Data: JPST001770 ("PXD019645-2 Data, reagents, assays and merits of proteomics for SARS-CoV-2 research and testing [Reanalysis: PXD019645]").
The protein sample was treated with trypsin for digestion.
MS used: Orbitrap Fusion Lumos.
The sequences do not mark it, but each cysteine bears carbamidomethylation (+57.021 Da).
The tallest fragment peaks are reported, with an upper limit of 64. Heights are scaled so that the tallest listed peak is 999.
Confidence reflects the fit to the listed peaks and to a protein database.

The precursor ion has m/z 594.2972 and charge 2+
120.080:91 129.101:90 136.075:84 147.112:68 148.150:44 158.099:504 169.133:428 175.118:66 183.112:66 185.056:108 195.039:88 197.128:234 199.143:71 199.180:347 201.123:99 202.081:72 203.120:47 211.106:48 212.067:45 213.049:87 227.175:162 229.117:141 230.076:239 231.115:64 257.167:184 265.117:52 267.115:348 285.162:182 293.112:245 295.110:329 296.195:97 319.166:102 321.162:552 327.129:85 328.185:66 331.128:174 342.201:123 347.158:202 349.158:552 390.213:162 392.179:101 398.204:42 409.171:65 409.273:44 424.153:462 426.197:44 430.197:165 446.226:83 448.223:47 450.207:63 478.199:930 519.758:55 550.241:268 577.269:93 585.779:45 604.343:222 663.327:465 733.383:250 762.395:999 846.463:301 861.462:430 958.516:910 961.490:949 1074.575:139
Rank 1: DNPVVLCGWK
Posterior probability: 0.99
Mods: only the fixed ones
Chemical formula: C53H82N14O15S
Monoisotopic mass: 1186.5805 Da
Error: -0.5 ppm
Explained intensity: 30%
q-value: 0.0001
Observed mass: 1186.580 Da
Interpreted peaks:
* 762.395 = y6
* 958.516 = y8
* 663.327 = y5
* 861.462 = y7
* 550.241 = y4
* 230.076 = b2
* 390.213 = y3
* 296.195 = int. PVV
* 129.101 = y1-H2O
* 213.049 = b2-NH3
* 327.129 = b3
* 202.081 = a2
* 147.112 = y1
* 409.171 = b4-NH3
* 585.779 = p-NH3^2
* 212.067 = b2-H2O
* 426.197 = b4
* 398.204 = a4